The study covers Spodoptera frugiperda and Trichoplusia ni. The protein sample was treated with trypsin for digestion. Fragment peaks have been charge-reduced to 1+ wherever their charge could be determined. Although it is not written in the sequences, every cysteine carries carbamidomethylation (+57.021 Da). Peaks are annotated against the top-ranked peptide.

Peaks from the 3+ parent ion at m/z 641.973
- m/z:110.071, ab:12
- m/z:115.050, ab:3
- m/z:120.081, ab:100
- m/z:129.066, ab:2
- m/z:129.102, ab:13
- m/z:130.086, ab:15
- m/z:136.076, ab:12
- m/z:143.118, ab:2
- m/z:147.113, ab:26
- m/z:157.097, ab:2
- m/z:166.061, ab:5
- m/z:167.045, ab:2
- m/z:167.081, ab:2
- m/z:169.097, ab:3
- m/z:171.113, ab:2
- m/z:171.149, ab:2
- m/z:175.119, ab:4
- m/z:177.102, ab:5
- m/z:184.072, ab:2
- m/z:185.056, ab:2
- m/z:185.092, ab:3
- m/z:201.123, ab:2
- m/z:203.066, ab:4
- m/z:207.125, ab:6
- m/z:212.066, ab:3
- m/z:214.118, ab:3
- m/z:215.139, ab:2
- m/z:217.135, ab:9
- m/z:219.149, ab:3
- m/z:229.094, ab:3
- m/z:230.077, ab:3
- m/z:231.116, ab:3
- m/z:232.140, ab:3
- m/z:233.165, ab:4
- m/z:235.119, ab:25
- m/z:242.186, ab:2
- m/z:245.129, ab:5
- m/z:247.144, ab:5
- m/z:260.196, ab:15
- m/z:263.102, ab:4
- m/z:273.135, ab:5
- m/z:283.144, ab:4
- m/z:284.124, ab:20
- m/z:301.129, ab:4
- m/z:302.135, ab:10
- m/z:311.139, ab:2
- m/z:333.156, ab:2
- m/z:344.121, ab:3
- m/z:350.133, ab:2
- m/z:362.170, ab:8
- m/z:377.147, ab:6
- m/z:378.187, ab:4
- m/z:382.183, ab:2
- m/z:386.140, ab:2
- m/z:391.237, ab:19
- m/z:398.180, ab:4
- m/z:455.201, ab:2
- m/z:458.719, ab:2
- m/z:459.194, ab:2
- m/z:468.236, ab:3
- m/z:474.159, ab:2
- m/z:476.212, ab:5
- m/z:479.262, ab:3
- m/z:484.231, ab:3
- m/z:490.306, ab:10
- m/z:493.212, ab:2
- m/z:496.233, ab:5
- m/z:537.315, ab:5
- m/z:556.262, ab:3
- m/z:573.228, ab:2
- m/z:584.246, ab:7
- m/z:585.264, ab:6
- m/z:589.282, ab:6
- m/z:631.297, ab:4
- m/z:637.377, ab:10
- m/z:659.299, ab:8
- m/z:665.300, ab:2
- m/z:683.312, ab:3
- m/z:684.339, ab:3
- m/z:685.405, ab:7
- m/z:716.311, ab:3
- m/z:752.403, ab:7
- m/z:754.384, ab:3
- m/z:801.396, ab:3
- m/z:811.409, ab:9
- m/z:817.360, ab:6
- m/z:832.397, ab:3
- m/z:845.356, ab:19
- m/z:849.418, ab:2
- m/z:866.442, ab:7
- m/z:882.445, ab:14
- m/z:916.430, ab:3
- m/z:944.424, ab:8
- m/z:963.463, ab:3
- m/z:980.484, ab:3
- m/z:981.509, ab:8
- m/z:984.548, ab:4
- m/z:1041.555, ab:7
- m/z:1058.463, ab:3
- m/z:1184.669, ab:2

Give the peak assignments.
120.081,imm(F)
147.113,y1
235.119,int(PH)
845.356,b8
391.237,y3
130.086,y1-NH3
260.196,y2
129.102,y1-H2O
136.076,imm(Y)
110.071,imm(H)
637.377,y5
490.306,y4
217.135,int(FP-CO)
362.170,int(DFV)
659.299,b6
944.424,b9
752.403,y6
584.246,int(PHYGE)
866.442,y7
207.125,int(PH-CO)
817.360,a8
377.147,int(NDF)
247.144,int(FV)
273.135,int(HY-CO)
245.129,int(FP)
496.233,b5
476.212,int(NDFV)
263.102,int(DF)
631.297,a6
301.129,int(HY)
378.187,int(FVM)
398.180,int(PHY)
916.430,a9
231.116,int(VM)
963.463,y8-NH3
229.094,int(NN)
344.121,int(NND)
716.311,b7
230.077,int(ND)
219.149,int(FV-CO)
115.050,b2
1058.463,b10
468.236,a5
214.118,int(VN)
980.484,y8
683.312,int(PHYGEV)
242.186,y2-H2O
455.201,int(PHYG)
849.418,y7-NH3
350.133,int(YGE)
493.212,int(DFVM)

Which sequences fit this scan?
GGFPHYGEVNNDFVMIK (0.99)

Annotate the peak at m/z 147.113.
The peak at m/z 147.113 belongs to y1, i.e. the last residue (K), charge 1+.

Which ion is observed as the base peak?
At m/z 120.081 the ion is imm(F), which denotes the immonium ion of phenylalanine.

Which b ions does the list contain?
b2, b5, b6, b7, b8, b9 and b10.

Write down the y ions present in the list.
y1, y2, y3, y4, y5, y6, y7 and y8.